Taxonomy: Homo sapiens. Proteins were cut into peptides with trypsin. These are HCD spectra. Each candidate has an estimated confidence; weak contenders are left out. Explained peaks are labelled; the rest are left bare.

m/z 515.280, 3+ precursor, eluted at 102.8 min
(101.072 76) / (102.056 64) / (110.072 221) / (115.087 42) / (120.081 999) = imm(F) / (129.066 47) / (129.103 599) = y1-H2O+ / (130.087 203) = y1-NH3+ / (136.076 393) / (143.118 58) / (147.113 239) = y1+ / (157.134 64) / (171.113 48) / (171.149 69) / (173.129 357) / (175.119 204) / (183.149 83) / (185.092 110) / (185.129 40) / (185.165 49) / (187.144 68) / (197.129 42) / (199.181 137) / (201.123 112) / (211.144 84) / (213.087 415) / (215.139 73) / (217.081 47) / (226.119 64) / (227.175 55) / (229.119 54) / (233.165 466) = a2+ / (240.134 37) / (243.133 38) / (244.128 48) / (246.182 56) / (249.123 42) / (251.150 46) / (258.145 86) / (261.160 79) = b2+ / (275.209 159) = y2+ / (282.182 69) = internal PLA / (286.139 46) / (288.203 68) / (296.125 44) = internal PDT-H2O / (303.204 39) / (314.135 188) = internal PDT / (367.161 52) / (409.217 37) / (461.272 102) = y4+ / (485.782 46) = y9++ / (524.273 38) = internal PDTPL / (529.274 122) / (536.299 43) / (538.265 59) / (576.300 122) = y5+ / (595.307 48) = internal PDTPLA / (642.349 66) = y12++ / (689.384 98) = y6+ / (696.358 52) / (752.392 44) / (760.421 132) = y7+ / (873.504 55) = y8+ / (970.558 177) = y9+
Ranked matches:
  LFPDTPLALDAN(deam)KK (confidence 90%)
Molecular formula: C71H114N16O22 | Share of listed intensity explained: 50% | Bonds covered: 9 of 13 | From protein: Interleukin enhancer-binding factor 3 (ILF3, Q12906) | Precursor neutral mass: 1542.818 Da